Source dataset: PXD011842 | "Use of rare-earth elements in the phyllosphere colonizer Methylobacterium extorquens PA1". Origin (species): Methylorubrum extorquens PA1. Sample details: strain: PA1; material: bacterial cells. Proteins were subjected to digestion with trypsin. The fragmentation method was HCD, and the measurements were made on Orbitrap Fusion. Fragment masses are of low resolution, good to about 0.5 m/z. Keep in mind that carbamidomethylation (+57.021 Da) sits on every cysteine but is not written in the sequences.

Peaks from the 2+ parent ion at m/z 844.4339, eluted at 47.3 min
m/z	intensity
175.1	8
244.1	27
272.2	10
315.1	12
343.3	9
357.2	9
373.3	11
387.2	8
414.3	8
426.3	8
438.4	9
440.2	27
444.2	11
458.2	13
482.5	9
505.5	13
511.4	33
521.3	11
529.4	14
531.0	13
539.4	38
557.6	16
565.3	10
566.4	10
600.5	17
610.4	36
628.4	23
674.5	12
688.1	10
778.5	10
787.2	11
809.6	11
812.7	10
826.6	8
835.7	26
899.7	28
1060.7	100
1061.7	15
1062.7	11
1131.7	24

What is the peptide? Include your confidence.
- GDAVTLAPNASSVTTQR, 0.99

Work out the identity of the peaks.
1060.7 y10 | 539.4 b6-H2O | 610.4 b7-H2O | 244.1 b3 | 835.7 p-H2O 2+ | 1131.7 y11 | 628.4 b7 | 600.5 a7 | 557.6 b6 or y11-H2O 2+ | 1061.7 y10 isotope | 529.4 a6 | 531.0 y10 2+ | 505.5 y4 | 674.5 y6-NH3 | 444.2 b5 | 778.5 y7 | 343.3 b4 | 482.5 y9 2+ | 426.3 b5-H2O | 175.1 y1

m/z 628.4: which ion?
Peak m/z 628.4 -> b7: the first 7 residues (GDAVTLA), charge 1+.

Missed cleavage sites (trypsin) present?
None.

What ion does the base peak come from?
At m/z 1060.7: y10, corresponding to the last 10 residues (PNASSVTTQR), charge 1+.

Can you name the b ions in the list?
b3, b4, b5 and b7.